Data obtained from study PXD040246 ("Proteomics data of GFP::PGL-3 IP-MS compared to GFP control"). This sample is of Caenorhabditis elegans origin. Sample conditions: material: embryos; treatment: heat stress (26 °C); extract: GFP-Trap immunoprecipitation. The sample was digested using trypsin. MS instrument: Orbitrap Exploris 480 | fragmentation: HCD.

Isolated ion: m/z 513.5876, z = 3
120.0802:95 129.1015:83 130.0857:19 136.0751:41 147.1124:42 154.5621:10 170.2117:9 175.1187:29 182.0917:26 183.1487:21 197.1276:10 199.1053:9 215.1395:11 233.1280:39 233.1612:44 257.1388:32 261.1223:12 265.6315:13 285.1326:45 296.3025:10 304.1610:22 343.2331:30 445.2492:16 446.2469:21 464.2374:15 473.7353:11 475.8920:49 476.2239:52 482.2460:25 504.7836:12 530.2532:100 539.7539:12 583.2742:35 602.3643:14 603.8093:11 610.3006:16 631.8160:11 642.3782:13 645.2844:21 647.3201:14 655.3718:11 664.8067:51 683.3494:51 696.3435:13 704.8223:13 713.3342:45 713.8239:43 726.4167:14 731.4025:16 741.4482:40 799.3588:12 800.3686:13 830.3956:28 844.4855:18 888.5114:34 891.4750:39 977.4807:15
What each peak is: 120.0802 imm. F | 136.0751 imm. Y | 175.1187 y1 | 183.1487 a2 | 265.6315 y4(2+) | 304.1610 y2 | 475.8920 y12(3+) | 476.2239 y12(3+) M+1 | 530.2532 y4 | 539.7539 y9(2+) | 583.2742 y10(2+) | 645.2844 y5 | 664.8067 y11(2+) | 704.8223 y12-17(2+) | 713.3342 y12(2+) | 830.3956 y7 | 977.4807 y8
Candidate sequences:
- LPYSTFGKDPEER (99%)
Molecular formula: C69H103N17O23
Bonds covered: 10 of 12
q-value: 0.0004
Protein match: D-2-hydroxyglutarate dehydrogenase, mitochondrial (dhgd-1, G5EE46)
Order not fixed by the main ion series: G7-K8, P10-E11